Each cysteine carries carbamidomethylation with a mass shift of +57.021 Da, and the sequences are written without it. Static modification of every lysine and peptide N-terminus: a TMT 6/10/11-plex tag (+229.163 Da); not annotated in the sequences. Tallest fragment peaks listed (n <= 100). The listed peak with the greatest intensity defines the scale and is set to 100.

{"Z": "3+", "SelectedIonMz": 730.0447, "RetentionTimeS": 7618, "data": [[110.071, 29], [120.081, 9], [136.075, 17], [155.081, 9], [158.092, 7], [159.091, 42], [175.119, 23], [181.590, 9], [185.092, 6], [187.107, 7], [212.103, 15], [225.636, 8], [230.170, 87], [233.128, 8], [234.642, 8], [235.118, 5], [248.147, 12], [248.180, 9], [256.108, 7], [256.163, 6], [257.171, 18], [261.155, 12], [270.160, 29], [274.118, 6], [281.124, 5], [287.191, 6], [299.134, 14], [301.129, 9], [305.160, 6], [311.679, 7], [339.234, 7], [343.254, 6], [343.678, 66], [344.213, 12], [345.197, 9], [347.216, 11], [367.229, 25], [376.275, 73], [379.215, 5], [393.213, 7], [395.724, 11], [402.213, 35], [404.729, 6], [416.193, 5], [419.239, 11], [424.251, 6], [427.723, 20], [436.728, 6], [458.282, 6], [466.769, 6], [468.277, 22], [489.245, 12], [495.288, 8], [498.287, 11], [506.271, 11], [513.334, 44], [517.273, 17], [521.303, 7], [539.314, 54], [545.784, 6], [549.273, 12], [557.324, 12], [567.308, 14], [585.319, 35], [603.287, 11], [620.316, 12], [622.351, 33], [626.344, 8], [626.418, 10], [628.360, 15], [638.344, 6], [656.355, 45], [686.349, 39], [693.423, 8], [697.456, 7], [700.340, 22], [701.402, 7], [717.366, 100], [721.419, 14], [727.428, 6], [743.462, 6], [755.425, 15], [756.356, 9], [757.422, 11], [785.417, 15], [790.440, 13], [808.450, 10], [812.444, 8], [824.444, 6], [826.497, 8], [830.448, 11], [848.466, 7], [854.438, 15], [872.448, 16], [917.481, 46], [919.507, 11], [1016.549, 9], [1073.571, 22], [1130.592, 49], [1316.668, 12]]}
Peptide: HTAM[Oxidation]VSWGGVSIPNSPFR
Confidence: 0.99
Modified residues: oxidation on M4
Chemical formula: C95[13C]4H151N26[15N]O27S
Theoretical neutral mass: 2187.1098 Da
Intensity explained: 64%
Backbone bonds with an ion: 16 of 17
Residues whose order the peaks leave open: P16-F17
Peaks accounted for:
  175.119 y1 +R
  419.239 y3 +PF
  506.271 y4 +S
  620.316 y5 +N
  717.366 y6 +P
  830.448 y7 +I
  917.481 y8 +S
  1016.549 y9 +V
  1073.571 y10 +G
  1130.592 y11 +G
  1316.668 y12 +W
  367.229 b1 +H
  468.277 b2 +T
  234.642 b2 2+
  539.314 b3 +A
  270.160 b3 2+
  686.349 b4 +M[Oxidation]
  343.678 b4 2+
  785.417 b5 +V
  393.213 b5 2+
  872.448 b6 +S
  436.728 b6 2+
  158.092 y1-NH3
  305.160 y2-NH3
  402.213 y3-NH3
  489.245 y4-NH3
  603.287 y5-NH3
  700.340 y6-NH3
  812.444 y7-H2O
  225.636 b2-H2O 2+
  521.303 b3-H2O
  261.155 b3-H2O 2+
  622.351 b4-CH4SO
  721.419 b5-CH4SO
  808.450 b6-CH4SO
  854.438 b6-H2O
  427.723 b6-H2O 2+
  549.273 b8-H2O 2+
  339.234 a1
  757.422 a5
  185.092 SP internal
  187.107 VS internal
  212.103 PN internal
  256.108 SW-H2O internal
  274.118 SW internal
  281.124 PNS-H2O internal
  299.134 PNS internal
  301.129 WGG internal
  110.071 immonium H
  120.081 immonium F
  159.091 immonium W
  230.170 intact tag

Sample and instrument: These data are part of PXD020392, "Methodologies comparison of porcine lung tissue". Taxon: Sus scrofa domesticus. Enzyme used for proteolysis: trypsin. Note that the data were acquired on Orbitrap Fusion Lumos with HCD fragmentation.